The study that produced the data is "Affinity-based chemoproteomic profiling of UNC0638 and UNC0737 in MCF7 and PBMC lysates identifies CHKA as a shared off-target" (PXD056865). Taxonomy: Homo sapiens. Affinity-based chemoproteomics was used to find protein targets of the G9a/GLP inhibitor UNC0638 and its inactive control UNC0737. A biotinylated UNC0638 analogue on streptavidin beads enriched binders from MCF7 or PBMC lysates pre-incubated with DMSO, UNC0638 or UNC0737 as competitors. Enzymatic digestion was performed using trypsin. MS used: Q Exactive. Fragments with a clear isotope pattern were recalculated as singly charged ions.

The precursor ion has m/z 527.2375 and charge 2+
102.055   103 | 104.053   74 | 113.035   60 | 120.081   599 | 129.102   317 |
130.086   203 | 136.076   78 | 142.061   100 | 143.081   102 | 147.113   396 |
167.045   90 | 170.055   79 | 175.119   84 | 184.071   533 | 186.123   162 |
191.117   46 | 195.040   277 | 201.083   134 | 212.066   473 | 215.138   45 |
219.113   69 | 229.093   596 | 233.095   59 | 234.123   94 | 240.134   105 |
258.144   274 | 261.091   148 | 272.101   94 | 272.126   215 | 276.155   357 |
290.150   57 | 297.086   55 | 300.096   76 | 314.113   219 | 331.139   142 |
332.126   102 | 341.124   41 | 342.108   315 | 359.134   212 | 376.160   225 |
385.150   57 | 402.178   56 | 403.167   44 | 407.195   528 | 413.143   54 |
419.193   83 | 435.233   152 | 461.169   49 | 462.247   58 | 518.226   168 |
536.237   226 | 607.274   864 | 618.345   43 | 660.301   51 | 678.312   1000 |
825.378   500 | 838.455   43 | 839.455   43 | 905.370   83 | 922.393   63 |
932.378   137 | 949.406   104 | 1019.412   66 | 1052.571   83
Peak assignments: 678.312 [y6], 607.274 [y5], 120.081 [F immonium], 229.093 [b2], 407.195 [y3], 825.378 [y7], 212.066 [b2-NH3], 147.113 [y1], 276.155 [y2], 129.102 [y1-H2O], 258.144 [y2-H2O], 536.237 [y4], 376.160 [b3], 359.134 [b3-NH3], 130.086 [y1-NH3], 518.226 [y4-H2O], 261.091 [int EM], 102.055 [E immonium], 143.081 [int AA], 332.126 [int AEM], 419.193 [int FAAE], 104.053 [M immonium], 219.113 [int FA], 922.393 [y8-NH3], 233.095 [int EM-CO], 290.150 [int FAA], 660.301 [y6-H2O], 461.169 [int AEME], 191.117 [int FA-CO], 403.167 [int AAEM]
Peptide call: NNFAAEMEK
Match confidence: 99%
Not ruled out: -
PTMs: none; Elemental formula: C44H68N12O16S; Calculated mass: 1052.4597 Da; Bonds covered: 7 of 8; Protein match: Serine/threonine-protein kinase TAO1 (TAOK1, Q7L7X3); Location: 505-513; Order not fixed by the main ion series: none